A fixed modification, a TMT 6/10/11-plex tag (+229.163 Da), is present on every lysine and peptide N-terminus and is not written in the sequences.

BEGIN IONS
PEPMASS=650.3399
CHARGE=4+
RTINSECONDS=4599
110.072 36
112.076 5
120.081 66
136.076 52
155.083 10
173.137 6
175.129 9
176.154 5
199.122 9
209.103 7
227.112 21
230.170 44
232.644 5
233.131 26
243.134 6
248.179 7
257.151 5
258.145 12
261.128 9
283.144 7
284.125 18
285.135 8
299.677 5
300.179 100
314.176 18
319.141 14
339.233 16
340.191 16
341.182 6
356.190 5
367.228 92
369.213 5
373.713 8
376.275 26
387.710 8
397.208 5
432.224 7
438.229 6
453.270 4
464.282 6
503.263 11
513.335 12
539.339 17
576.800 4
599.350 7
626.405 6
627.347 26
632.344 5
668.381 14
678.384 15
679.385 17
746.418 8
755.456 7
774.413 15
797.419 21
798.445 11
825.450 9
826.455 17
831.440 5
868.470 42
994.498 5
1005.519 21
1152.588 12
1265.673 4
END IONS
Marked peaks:
| m/z | ion |
|---|---|
| 376.28 | y1 +K |
| 539.34 | y2 +Y |
| 668.38 | y3 +E |
| 797.42 | y4 +E |
| 1005.52 | y6 +HA |
| 503.26 | y6^2 |
| 1152.59 | y7 +F |
| 576.80 | y7^2 |
| 1265.67 | y8 +L |
| 831.44 | y12^2 |
| 367.23 | b1 +H |
| 464.28 | b2 +P |
| 232.64 | b2^2 |
| 627.35 | b3 +Y |
| 314.18 | b3^2 |
| 774.41 | b4 +F |
| 387.71 | b4^2 |
| 994.50 | b6 +YG |
| 339.23 | a1 |
| 599.35 | a3 |
| 746.42 | a4 |
| 209.10 | HA internal |
| 243.13 | EL internal |
| 284.13 | GPE internal |
| 285.14 | FH internal |
| 397.21 | GPEL internal |
| 453.27 | PELL internal |
| 110.07 | immonium H |
| 120.08 | immonium F |
| 136.08 | immonium Y |
| 230.17 | tag ion |
Interpretation: HPYFYGPELLFHAEEYK - 0.99
Modified residues: only the fixed ones | Molecular formula: C121[13C]8H178N24[15N]2O31 | Calculated monoisotopic mass: 2597.3360 Da | Error: -2.1 ppm | Cleavages seen: 13 of 16 | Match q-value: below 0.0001 | Observed mass: 2597.330 Da

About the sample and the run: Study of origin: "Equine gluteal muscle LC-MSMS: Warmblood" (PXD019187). In terms of species, the sample is from Equus caballus. Sample conditions: strain: Warmblood; material: gluteus medius muscle; mixed groups: myofibrillar myopathy and control horses in one TMT10 set; extract: RIPA buffer protein extract, tryptic peptides. enzyme=trypsin. Instrument of acquisition: Q Exactive HF.